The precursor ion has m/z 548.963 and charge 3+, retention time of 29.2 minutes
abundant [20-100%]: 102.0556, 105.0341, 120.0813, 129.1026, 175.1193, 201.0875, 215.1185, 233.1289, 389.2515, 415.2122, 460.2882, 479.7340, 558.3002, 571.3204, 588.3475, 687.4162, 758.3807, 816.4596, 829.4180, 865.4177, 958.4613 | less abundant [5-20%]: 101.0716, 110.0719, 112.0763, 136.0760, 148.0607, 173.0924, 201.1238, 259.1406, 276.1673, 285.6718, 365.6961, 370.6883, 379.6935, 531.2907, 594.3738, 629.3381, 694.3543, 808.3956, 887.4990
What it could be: {"KRASDAEAEVQALTR": 0.99}
Theoretical neutral mass: 1643.8591 Da
Share of listed intensity explained: 62%
Peptide ends: one end was not made by the enzyme
Fragment ions: 175.1193 y1+, 276.1673 y2+, 389.2515 y3+, 460.2882 y4+, 588.3475 y5+, 687.4162 y6+, 816.4596 y7+, 887.4990 y8+, 558.3002 b5+, 629.3381 b6+, 758.3807 b7+, 379.6935 b7++, 829.4180 b8+, 415.2122 b8++, 958.4613 b9+, 479.7340 b9++, 259.1406 y2-NH3+, 571.3204 y5-NH3+, 285.6718 y5-H2O++, 370.6883 b7-H2O++, 173.0924 AE-CO internal, 201.0875 AE internal, 101.0716 immonium Q, 102.0556 immonium E

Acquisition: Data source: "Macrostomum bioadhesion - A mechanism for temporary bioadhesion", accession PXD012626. The sample under study is from Macrostomum lignano. Footprint, tail tissue or PNA pull-down proteins reduced (DTT), alkylated (iodoacetamide), digested with trypsin, chymotrypsin, V8, LysC or LysN, ZipTip C18 cleanup; nano-HPLC C18 column coupled to Q Exactive. Enzyme: Lys-N. Instrument = Q Exactive; fragmentation = HCD.